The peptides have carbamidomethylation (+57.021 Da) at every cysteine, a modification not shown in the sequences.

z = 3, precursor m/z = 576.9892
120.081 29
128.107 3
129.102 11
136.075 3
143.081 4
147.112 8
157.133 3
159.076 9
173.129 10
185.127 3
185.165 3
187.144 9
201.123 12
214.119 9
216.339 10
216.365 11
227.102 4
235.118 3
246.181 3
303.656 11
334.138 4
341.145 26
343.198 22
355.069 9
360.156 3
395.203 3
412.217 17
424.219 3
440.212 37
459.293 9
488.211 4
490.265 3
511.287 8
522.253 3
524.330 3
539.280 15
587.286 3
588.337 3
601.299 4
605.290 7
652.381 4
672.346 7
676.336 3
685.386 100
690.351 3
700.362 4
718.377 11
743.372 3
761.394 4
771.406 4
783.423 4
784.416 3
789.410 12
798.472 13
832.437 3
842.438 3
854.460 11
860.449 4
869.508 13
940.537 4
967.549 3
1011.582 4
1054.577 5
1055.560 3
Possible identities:
  VTFEGALAAALPENVVK, probability 99%
Modifications: none
Elemental formula: C79H129N19O24
Calculated mass: 1727.9458 Da
Precursor mass error: -0.0 ppm
Intensity explained: 69%
Bonds covered: 12 of 16
Organism: Streptococcus mutans
Order taken from the database: V1-T2, F3-A6
Fragment annotation:
- 120.081: imm(F)
- 129.102: y(1)-H2O
- 143.081: AA internal
- 147.112: y(1)
- 157.133: AL-CO internal
- 173.129: y(3)++
- 185.127: AL internal
- 201.123: b(2)
- 214.119: NV internal
- 227.102: PE internal
- 246.181: y(2)
- 334.138: FEG internal
- 341.145: PEN internal
- 343.198: y(6)++
- 440.212: PENV internal
- 459.293: y(4)
- 539.280: PENVV internal
- 587.286: b(6)-H2O
- 588.337: y(5)
- 605.290: b(6)
- 685.386: y(6)
- 700.362: b(7)-H2O
- 718.377: b(7)
- 771.406: b(8)-H2O
- 789.410: b(8)
- 798.472: y(7)
- 842.438: b(9)-H2O
- 860.449: b(9)
- 869.508: y(8)
- 940.537: y(9)
- 1011.582: y(10)

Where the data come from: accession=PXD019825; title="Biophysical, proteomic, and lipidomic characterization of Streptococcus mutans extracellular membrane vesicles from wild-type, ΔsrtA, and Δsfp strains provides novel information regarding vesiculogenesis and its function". Sample organism: Streptococcus mutans serotype C. Recorded for this sample: material: cytoplasmic membrane; medium: Terleckyj defined medium; genotype: wild type. Digestion enzyme: trypsin. The instrument was Q Exactive HF.